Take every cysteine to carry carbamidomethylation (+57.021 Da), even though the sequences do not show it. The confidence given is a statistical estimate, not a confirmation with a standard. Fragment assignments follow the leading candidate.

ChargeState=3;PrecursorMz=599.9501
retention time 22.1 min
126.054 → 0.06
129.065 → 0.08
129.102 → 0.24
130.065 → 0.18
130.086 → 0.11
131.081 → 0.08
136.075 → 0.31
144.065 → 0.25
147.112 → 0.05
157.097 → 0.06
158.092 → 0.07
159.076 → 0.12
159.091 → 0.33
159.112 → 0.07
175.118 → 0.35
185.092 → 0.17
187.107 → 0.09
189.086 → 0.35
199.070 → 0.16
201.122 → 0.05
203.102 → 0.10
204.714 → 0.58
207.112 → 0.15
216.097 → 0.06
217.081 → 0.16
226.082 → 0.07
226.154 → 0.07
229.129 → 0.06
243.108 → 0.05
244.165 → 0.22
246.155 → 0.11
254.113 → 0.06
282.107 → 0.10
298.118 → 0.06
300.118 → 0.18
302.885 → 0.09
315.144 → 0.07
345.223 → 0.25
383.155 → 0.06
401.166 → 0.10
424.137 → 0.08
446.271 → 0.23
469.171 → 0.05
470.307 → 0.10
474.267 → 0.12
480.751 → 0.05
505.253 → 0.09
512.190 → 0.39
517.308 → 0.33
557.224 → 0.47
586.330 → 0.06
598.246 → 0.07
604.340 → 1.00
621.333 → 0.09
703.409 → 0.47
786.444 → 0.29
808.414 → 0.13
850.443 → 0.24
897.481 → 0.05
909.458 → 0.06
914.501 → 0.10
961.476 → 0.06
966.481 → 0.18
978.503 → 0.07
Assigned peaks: y1 175.118, y2 246.155, y3 345.223, y4 446.271, y5 517.308, y6 604.340, y7 703.409, y8 850.443, y9 978.503, b2 217.081, y1-NH3 158.092, y2-NH3 229.129, y6-H2O 586.330, y8-CH4SO 786.444, y9-CH4SO 914.501, y9-NH3 961.476, y9-H2O++ 480.751, b2-H2O 199.070, b3-H2O 300.118, b4-H2O 401.166, a2 189.086, SA-CO internal 131.081, SA internal 159.076, VS-CO internal 159.112, TT-H2O internal 185.092, VS internal 187.107, TV internal 201.122, TT internal 203.102, TN internal 216.097, WQ internal 315.144, imm W 159.091
Interpretation: DTTTTNWQM[Oxidation]VSATVAR (99%)
Matched intensity: 55%
Backbone bonds with an ion: 10 of 15
From protein: Titin (Ttn, A2ASS6)
Species: Mus musculus
Precursor neutral mass: 1796.828 Da

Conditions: Species sampled: Mus musculus. For digestion, trypsin was used. Which instrument and fragmentation? Q Exactive and HCD.